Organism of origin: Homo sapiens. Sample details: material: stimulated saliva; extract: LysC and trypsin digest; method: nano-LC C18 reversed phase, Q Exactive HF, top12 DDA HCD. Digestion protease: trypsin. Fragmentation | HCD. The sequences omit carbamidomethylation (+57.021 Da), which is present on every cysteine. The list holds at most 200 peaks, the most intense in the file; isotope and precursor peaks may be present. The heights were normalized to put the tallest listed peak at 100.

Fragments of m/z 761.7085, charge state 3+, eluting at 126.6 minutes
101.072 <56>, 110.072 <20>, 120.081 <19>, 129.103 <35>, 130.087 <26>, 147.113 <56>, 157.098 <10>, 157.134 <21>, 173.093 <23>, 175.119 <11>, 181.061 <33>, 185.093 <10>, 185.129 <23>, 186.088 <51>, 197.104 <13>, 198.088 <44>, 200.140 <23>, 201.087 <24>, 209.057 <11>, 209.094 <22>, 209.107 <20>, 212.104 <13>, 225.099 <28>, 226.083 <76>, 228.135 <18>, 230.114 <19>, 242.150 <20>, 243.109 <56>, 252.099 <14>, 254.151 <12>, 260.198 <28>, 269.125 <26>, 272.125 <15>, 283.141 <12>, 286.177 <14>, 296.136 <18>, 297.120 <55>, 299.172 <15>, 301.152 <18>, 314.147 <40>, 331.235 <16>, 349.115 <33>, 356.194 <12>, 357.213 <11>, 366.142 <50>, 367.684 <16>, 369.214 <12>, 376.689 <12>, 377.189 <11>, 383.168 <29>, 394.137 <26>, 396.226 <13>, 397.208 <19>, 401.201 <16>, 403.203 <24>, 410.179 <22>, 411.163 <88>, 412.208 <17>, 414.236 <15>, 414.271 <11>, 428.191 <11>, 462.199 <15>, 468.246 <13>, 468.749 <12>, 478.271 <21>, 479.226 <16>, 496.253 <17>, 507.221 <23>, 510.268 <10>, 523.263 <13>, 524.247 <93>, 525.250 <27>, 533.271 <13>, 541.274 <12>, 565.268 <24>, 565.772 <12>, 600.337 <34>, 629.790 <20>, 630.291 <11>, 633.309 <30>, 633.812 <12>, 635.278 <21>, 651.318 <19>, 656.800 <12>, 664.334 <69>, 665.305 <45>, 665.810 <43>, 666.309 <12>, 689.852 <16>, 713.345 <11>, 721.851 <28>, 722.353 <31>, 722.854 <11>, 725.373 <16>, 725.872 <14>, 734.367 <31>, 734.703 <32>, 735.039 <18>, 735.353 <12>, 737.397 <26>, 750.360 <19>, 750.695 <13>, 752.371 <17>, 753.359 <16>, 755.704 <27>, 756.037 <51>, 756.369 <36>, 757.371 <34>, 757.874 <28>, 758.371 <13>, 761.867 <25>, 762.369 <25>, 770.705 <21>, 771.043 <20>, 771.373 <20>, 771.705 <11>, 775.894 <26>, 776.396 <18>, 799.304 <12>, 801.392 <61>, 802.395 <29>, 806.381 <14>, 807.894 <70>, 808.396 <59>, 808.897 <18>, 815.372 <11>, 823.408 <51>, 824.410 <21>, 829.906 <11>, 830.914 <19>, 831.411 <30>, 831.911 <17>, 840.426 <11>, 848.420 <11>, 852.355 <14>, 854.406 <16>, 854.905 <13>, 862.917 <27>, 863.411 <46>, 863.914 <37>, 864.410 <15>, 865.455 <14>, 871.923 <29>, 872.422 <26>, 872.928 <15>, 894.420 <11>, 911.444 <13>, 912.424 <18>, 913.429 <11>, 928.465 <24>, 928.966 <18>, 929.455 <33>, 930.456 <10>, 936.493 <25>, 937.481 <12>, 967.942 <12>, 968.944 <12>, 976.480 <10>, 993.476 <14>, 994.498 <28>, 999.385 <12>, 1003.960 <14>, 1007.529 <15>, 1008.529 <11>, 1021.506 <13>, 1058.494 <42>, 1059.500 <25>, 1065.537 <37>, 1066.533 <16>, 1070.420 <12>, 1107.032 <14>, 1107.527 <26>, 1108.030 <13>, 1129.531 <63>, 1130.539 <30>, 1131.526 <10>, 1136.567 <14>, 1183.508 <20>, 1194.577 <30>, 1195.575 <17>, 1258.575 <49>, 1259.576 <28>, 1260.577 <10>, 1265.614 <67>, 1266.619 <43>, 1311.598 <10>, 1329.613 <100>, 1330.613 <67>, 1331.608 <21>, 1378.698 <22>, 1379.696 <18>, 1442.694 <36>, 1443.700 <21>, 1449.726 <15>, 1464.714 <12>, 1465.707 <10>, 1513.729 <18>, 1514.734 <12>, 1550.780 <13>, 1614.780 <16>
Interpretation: QNANLQTAIAEAEQHGEM[Oxidation]ALK
Estimated probability: 0.99
Formula: C94H155N29O35S | Monoisotopic mass: 2282.0961 Da | Precursor error: +3.3 ppm | Explained intensity: 73% | Bond coverage: 18 of 20 | From protein: Keratin, type II cytoskeletal 3 (KRT3, P12035) | Residues: 438-458
Ions assigned: 147.11 -> y1; 260.20 -> y2; 331.24 -> y3; 478.27 -> y4; 664.33 -> y6; 801.39 -> y7; 401.20 -> y7++; 929.46 -> y8; 1058.49 -> y9; 1129.53 -> y10; 565.27 -> y10++; 1258.58 -> y11; 629.79 -> y11++; 1329.61 -> y12; 665.31 -> y12++; 1442.69 -> y13; 721.85 -> y13++; 1513.73 -> y14; 1614.78 -> y15; 807.89 -> y15++; 871.92 -> y16++; 928.47 -> y17++; 243.11 -> b2; 314.15 -> b3; 428.19 -> b4; 541.27 -> b5; 129.10 -> y1-H2O; 130.09 -> y1-NH3; 414.27 -> y4-CH4SO; 600.34 -> y6-CH4SO; 737.40 -> y7-CH4SO; 865.46 -> y8-CH4SO; 911.44 -> y8-H2O; 912.42 -> y8-NH3; 994.50 -> y9-CH4SO; 1065.54 -> y10-CH4SO; 533.27 -> y10-CH4SO++; 1194.58 -> y11-CH4SO; 1265.61 -> y12-CH4SO; 1311.60 -> y12-H2O; 633.31 -> y12-CH4SO++; 656.80 -> y12-NH3++; 1378.70 -> y13-CH4SO; 689.85 -> y13-CH4SO++; 713.35 -> y13-NH3++; 1449.73 -> y14-CH4SO; 1550.78 -> y15-CH4SO; 775.89 -> y15-CH4SO++; 862.92 -> y16-H2O++; 863.41 -> y16-NH3++; 976.48 -> y18-H2O++; 225.10 -> b2-H2O; 226.08 -> b2-NH3; 296.14 -> b3-H2O; 297.12 -> b3-NH3; 410.18 -> b4-H2O; 411.16 -> b4-NH3; 523.26 -> b5-H2O; 524.25 -> b5-NH3; 651.32 -> b6-H2O; 752.37 -> b7-H2O; 753.36 -> b7-NH3; 823.41 -> b8-H2O; 936.49 -> b9-H2O; 937.48 -> b9-NH3; 1007.53 -> b10-H2O; 1136.57 -> b11-H2O; 1464.71 -> b14-H2O; 829.91 -> b16-H2O++; 894.42 -> b17-H2O++; 967.94 -> b18-H2O++; 101.07 -> a1; 755.70 -> prec-H2O+++; 756.04 -> prec-NH3+++; 157.13 -> internal-AI-CO; 173.09 -> internal-TA; 185.13 -> internal-AI; 186.09 -> internal-NA; 200.14 -> internal-NL-CO; 201.09 -> internal-AE; 212.10 -> internal-QT-H2O; 228.14 -> internal-NL; 230.11 -> internal-QT; 242.15 -> internal-LQ; 272.13 -> internal-AEA; 283.14 -> internal-QTA-H2O; 286.18 -> internal-TAI; 299.17 -> internal-ANL; 301.15 -> internal-QTA; 356.19 -> internal-NLQ; 357.21 -> internal-TAIA; 414.24 -> internal-LQTA; 110.07 -> imm(H); 525.25 -> b5-NH3 13C; 565.77 -> y10++ 13C; 630.29 -> y11++ 13C; 633.81 -> y12-CH4SO++ 13C; 665.81 -> y12++ 13C; 666.31 -> y12++ 13C2; 722.35 -> y13++ 13C; 722.85 -> y13++ 13C2; 756.37 -> prec-NH3+++ 13C; 776.40 -> y15-CH4SO++ 13C; 802.40 -> y7 13C; 808.40 -> y15++ 13C; 808.90 -> y15++ 13C2; 824.41 -> b8-H2O 13C; 863.91 -> y16-NH3++ 13C; 864.41 -> y16-NH3++ 13C2; 872.42 -> y16++ 13C; 872.93 -> y16++ 13C2; 913.43 -> y8-NH3 13C; 928.97 -> y17++ 13C; 930.46 -> y8 13C; 1008.53 -> b10-H2O 13C; 1059.50 -> y9 13C; 1066.53 -> y10-CH4SO 13C; 1130.54 -> y10 13C; 1195.58 -> y11-CH4SO 13C; 1259.58 -> y11 13C; 1260.58 -> y11 13C2; 1266.62 -> y12-CH4SO 13C; 1330.61 -> y12 13C; 1331.61 -> y12 13C2; 1379.70 -> y13-CH4SO 13C; 1443.70 -> y13 13C; 1465.71 -> b14-H2O 13C; 1514.73 -> y14 13C